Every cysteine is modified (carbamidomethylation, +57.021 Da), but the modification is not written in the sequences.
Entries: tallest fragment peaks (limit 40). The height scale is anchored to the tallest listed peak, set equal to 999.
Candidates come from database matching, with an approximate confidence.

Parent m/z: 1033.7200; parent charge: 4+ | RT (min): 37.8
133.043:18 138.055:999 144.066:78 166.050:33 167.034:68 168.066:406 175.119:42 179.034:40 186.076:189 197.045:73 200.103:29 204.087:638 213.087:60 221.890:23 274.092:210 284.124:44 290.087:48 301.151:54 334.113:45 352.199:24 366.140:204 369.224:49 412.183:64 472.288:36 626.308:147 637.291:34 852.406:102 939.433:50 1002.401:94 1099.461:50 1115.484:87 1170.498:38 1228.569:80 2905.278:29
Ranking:
#1 AQGEDKDEEILPDAQCQGLPRPEQQEACSPEPCPPR | 90%
Modifications: only the fixed ones
Elemental formula: C169H267N51O64S3
Precursor neutral mass: 4130.851 Da
Order not fixed by the main ion series: A1-Q2, G3-E9, P12-E26, P30-E31, P32-C33
Peak assignments: 133.043 = imm C(cam); 175.119 = y1; 200.103 = b2; 352.199 = y3-NH3; 369.224 = y3; 626.308 = y5; 852.406 = y7; 939.433 = y8; 1002.401 = b9; 1099.461 = y9; 1115.484 = b10; 1170.498 = y10; 1228.569 = b11

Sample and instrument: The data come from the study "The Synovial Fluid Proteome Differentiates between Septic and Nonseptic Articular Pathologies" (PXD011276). organism=Equus caballus. Recorded for this sample: material: synovial fluid; health: osteochondrosis; extract: ProteoMiner low-abundance protein enrichment, on-bead tryptic digest. The proteins had been digested by trypsin. Acquisition instrument: Q Exactive.